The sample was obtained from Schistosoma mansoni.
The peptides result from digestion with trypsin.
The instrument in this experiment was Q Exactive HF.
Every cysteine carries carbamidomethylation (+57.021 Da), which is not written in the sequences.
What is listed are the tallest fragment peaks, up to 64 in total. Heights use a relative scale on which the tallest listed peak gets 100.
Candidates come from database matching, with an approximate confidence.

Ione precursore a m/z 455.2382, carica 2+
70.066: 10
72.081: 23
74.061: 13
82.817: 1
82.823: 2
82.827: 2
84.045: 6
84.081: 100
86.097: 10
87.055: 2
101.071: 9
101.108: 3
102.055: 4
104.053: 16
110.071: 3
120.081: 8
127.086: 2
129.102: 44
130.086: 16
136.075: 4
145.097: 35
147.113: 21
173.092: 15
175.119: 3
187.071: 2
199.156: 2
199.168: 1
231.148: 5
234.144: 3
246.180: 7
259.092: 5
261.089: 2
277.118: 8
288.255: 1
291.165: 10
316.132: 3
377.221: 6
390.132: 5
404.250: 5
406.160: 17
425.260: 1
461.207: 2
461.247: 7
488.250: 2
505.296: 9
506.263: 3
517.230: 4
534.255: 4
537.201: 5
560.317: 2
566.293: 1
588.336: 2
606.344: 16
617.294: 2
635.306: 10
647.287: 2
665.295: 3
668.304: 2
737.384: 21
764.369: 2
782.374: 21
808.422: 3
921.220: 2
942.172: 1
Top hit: TAMTTLGSK (99%)
Mods: none; Molecular formula: C37H68N10O14S; Precursor error: -2.1 ppm; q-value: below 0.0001; Protein match: T-complex protein 1 subunit epsilon (G4VF75); Taxon: Schistosoma mansoni
Interpreted peaks: y1 (147.113), y2 (234.144), y3 (291.165), y4 (404.250), y5 (505.296), y6 (606.344), y7 (737.384), y8 (808.422), b2 (173.092), y1-H2O (129.102), y1-NH3 (130.086), y6-H2O (588.336), a1 (74.061), a2 (145.097), immonium K-NH3 (84.081), immonium L/I (86.097), immonium K (101.108), immonium M (104.053)
Probably co-isolated: KFEEMVK, charge 2, m/z 455.74; its peaks: y2 (246.180), y3 (377.221), y4 (506.263), b4 (534.255), y5 (635.306), b5 (665.295), y6 (782.374)